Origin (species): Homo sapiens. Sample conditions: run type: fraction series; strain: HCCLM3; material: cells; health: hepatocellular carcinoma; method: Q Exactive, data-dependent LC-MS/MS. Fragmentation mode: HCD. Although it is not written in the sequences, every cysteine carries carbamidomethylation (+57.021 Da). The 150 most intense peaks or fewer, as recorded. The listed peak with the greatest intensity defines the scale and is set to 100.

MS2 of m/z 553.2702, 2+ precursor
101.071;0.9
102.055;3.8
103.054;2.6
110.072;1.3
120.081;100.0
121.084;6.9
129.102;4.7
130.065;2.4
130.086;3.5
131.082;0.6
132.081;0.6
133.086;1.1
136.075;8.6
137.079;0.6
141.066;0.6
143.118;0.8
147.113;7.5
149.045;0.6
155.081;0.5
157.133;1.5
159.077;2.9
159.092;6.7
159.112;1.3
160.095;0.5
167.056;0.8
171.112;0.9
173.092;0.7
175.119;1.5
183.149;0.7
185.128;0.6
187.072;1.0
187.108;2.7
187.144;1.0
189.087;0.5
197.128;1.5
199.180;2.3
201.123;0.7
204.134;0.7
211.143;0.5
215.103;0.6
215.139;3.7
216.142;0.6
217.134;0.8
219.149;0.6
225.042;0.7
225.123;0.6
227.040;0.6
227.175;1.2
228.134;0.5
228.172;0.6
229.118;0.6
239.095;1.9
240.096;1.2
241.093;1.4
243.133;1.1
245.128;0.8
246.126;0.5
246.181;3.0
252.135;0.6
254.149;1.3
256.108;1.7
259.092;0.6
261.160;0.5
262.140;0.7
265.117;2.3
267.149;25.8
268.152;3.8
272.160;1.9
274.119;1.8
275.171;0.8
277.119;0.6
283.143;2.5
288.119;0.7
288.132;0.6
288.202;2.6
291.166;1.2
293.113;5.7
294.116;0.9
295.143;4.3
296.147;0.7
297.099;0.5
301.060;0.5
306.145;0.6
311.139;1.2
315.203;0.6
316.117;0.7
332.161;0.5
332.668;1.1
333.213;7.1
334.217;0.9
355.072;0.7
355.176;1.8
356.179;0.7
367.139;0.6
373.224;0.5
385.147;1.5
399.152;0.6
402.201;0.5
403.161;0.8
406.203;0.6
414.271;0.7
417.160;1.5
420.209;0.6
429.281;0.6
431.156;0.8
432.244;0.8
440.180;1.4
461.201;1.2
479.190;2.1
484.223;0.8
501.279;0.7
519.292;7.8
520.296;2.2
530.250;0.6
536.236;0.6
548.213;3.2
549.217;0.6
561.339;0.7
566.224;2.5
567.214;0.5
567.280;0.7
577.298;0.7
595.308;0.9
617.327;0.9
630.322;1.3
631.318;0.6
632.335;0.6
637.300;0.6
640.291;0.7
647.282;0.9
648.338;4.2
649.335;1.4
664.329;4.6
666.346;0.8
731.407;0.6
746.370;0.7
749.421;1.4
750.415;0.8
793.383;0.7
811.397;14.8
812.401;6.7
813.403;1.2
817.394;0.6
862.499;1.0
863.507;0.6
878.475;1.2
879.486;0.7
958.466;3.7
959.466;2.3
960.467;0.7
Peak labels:
147.113 y1 +K
246.181 y2 +V
333.213 y3 +S
519.292 y4 +W
648.338 y5 +E
811.397 y6 +Y
406.203 y6(2+)
958.466 y7 +F
295.143 b2 +FF
129.102 y1-H2O
130.086 y1-NH3
228.172 y2-H2O
315.203 y3-H2O
501.279 y4-H2O
630.322 y5-H2O
793.383 y6-H2O
267.149 a2
159.112 internal SV-CO
187.108 internal SV
246.126 internal WS-CO
256.108 internal WS-H2O
265.117 internal YE-CO
274.119 internal WS
283.143 internal FY-CO
293.113 internal YE
311.139 internal FY
385.147 internal EWS-H2O
403.161 internal EWS
440.180 internal FYE
479.190 internal YEW
566.224 internal YEWS
102.055 imm E
120.081 imm F
136.075 imm Y
159.092 imm W
121.084 imm F M+1
137.079 imm Y M+1
160.095 imm W M+1
268.152 a2 M+1
294.116 internal YE M+1
296.147 b2 M+1
334.217 y3 M+1
520.296 y4 M+1
649.335 y5 M+1
812.401 y6 M+1
813.403 y6 M+2
959.466 y7 M+1
960.467 y7 M+2
Top hit: FFYEWSVK (99%)
Modifications: none
Chemical formula: C57H72N10O13
Calculated mass: 1104.5280 Da
Intensity explained: 73%
Bond coverage: 7 of 7
Species: Homo sapiens
Residues whose order the peaks leave open: none